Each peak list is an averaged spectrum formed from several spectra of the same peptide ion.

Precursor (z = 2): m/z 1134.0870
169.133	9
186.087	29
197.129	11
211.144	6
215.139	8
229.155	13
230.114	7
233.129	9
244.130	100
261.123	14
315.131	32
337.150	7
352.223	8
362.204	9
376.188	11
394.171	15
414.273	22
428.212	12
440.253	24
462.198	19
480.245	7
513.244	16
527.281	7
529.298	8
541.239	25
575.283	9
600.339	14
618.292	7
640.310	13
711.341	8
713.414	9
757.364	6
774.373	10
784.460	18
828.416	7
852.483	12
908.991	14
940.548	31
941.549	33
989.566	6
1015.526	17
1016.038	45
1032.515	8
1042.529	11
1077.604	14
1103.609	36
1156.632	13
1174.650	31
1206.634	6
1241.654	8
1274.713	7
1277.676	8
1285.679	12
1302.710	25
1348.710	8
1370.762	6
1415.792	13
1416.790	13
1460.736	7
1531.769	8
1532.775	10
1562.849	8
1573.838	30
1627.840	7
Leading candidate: E[-18.0106]PQGFVADATINTPNGVLVASGK
Probability correct: 0.90
Mods: cyclisation to pyroglutamate on E1
Residues whose order the peaks leave open: E1-Q3, D8-A9, T10-I11, N12-T13, P14-V19, A20-K23
Assigned peaks: b(3) 337.15; y(4) 362.20; b(4) 394.17; a(5) 513.24; b(5) 541.24; b(6) 640.31; b(7) 711.34; y(8)-NH3 713.41; y(10) 941.55; y(12) 1156.63; y(14) 1370.76; y(17) 1627.84

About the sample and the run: Sample from Escherichia coli. The peptide ions were fragmented by HCD.